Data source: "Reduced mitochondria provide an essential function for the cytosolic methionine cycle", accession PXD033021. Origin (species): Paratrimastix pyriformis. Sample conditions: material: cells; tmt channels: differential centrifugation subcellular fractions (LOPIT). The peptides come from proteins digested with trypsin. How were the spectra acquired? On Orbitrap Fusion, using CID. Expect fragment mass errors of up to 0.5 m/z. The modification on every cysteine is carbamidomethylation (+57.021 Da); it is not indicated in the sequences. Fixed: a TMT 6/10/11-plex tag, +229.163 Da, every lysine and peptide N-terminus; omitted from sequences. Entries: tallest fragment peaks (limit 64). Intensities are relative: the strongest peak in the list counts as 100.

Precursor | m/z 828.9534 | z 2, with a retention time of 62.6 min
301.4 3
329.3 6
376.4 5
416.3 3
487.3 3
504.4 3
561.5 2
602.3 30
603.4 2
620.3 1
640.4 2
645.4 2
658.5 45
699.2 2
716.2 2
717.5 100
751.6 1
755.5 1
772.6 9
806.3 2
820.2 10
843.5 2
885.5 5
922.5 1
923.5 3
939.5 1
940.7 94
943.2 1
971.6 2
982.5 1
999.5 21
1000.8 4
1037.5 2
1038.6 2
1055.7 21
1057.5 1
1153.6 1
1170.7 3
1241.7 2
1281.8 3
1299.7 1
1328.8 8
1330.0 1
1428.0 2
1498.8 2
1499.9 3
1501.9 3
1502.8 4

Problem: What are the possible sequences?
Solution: VSADDPANPGQK
Confidence in the match: 99%

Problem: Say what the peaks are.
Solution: 717.5 is b5; 940.7 is y7; 658.5 is y4; 602.3 is b4; 1055.7 is y8; 999.5 is b8; 820.2 is p-H2O++; 772.6 is y5; 1328.8 is y11; 329.3 is b1; 376.4 is y1; 885.5 is b7; 416.3 is b2; 1281.8 is b11; 1170.7 is y9; 923.5 is y7-NH3; 504.4 is y2; 301.4 is a1; 971.6 is a8; 1241.7 is y10; 603.4 is b4 isotope; 561.5 is y3; 1330.0 is y11 isotope

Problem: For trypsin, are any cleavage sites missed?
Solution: No missed cleavages.

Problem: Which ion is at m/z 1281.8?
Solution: m/z 1281.8 is identified as b11, representing the first 11 residues (VSADDPANPGQ), charge 1+.